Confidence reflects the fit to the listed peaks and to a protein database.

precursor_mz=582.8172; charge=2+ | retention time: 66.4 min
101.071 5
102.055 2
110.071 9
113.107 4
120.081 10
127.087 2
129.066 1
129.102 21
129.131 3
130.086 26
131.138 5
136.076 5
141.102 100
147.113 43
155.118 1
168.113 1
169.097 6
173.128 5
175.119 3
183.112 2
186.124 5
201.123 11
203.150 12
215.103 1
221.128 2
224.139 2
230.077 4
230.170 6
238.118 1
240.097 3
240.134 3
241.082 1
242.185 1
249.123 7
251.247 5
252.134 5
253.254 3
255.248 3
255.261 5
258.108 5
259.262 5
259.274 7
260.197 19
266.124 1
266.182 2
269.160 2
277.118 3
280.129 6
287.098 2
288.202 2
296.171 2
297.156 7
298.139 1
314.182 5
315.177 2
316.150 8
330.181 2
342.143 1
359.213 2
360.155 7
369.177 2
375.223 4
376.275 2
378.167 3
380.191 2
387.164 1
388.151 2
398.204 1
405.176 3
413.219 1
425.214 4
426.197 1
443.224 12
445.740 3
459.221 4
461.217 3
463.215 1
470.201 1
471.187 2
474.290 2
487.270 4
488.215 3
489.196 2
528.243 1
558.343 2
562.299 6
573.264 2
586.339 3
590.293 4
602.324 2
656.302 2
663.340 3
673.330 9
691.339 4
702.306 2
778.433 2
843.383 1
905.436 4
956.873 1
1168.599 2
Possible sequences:
- [Carbamidomethyl]-KQEFTVDIK	likely
- K[Carbamidomethyl]QEFTVDIK	long shot
The doubt is over which residue is modified.
From protein: Calponin-homology (CH) domain-containing protein (MGAL_10B092334B, A0A8B6CEG0); Observed mass: 1163.620 Da
Peak assignments for the leading candidate: [(147.11, "y1 +K"), (260.20, "y2 +I"), (375.22, "y3 +D"), (474.29, "y4 +V"), (186.12, "b1 +[Carbamidomethyl]-K"), (314.18, "b2 +Q"), (443.22, "b3 +E"), (590.29, "b4 +F"), (691.34, "b5 +T"), (905.44, "b7 +VD"), (129.10, "y1-H2O"), (130.09, "y1-NH3"), (242.19, "y2-H2O"), (296.17, "b2-H2O"), (297.16, "b2-NH3"), (425.21, "b3-H2O"), (426.20, "b3-NH3"), (573.26, "b4-NH3"), (673.33, "b5-H2O"), (562.30, "a4"), (298.14, "TVD-H2O internal"), (316.15, "TVD internal"), (360.16, "EFT-H2O internal"), (378.17, "EFT internal"), (387.16, "QEF-H2O internal"), (405.18, "QEF internal"), (463.22, "FTVD internal"), (101.07, "Q immonium"), (102.06, "E immonium"), (120.08, "F immonium")]

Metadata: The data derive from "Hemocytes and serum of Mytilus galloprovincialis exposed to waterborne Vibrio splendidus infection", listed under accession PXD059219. The material is from Mytilus galloprovincialis. Recorded for this sample: run type: fraction series; material: hemocytes; tmt mix: 5 control and 5 Vibrio splendidus infected pools; fraction: high pH fraction 1. Proteins were proteolysed with trypsin. Instrument = LTQ Orbitrap Elite.